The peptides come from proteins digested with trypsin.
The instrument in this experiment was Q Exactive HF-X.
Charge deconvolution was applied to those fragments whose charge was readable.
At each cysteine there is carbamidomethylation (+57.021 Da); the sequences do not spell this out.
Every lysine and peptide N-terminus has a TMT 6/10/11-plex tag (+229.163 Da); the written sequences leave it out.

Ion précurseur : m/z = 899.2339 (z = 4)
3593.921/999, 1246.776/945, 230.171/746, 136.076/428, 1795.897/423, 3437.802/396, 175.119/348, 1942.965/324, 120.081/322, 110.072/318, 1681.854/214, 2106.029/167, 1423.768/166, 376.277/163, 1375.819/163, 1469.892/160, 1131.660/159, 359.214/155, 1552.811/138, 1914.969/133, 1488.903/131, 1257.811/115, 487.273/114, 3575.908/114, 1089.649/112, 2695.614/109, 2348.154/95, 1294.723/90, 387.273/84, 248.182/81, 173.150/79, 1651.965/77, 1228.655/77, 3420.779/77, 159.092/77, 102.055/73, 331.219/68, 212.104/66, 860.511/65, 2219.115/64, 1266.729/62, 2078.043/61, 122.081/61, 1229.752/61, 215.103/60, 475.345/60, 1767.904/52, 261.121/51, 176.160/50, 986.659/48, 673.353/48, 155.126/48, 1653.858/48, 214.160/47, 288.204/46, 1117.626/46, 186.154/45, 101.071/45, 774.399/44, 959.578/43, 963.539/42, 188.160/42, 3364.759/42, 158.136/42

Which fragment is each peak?
175.12 (y1), 288.20 (y2), 387.27 (y3), 986.66 (y6), 1246.78 (y8), 1375.82 (y9), 1488.90 (y10), 1651.97 (y11), 359.21 (b1), 487.27 (b2), 673.35 (b3), 774.40 (b4), 1131.66 (b5), 1294.72 (b6), 1423.77 (b7), 1552.81 (b8), 1681.85 (b9), 1795.90 (b10), 1942.97 (b11), 2106.03 (b12), 2219.12 (b13), 2348.15 (b14), 1653.86 (b20++), 1229.75 (y8-NH3), 331.22 (a1), 1266.73 (a6), 1767.90 (a10), 1914.97 (a11), 2078.04 (a12), 3593.92 (precursor), 261.12 (internal-PY), 860.51 (internal-PYLKE), 959.58 (internal-PYLKEV), 101.07 (Q immonium), 102.06 (E immonium), 120.08 (F immonium), 136.08 (Y immonium), 159.09 (W immonium), 230.17 (cleaved tag)

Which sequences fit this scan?
EQWTKYEEENFYLEPYLKEVIR (prob. 0.99)